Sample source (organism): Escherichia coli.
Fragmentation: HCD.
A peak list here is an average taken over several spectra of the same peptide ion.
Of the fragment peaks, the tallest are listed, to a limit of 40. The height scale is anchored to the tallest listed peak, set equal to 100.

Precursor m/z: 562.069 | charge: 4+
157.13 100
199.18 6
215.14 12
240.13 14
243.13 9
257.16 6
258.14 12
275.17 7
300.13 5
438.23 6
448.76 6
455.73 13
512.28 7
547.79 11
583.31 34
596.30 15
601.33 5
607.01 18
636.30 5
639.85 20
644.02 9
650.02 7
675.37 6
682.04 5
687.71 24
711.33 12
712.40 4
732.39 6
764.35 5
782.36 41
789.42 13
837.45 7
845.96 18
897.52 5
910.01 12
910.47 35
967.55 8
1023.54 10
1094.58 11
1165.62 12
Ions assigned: y2 275.17; y3 438.23; y5 596.30; y6 711.33; y7 782.36; y8 910.47; y8^2 455.73; y9 1023.54; y9^2 512.28; y10 1094.58; y10^2 547.79; y11 1165.62; y11^2 583.31; y12^2 639.85; y13^2 675.37; y14^2 732.39; y15^2 789.42; y16^2 845.96; y17^2 910.01; y17^3 607.01; y18^3 650.02; y19^3 687.71; b8^2 448.76; b9 967.55; y2-H2O 257.16; y2-NH3 258.14; y16-NH3^2 837.45; a2 157.13; int. LE-CO 215.14; int. LE 243.13; int. NNA 300.13
First choice: ALLEKLNNALAAIKADGTYQK
P(correct): 0.99
Modifications: none
Share of listed intensity explained: 90%
Protein match: ABC transporter arginine-binding protein 1 (artJ, P30860)
Residues: 215-235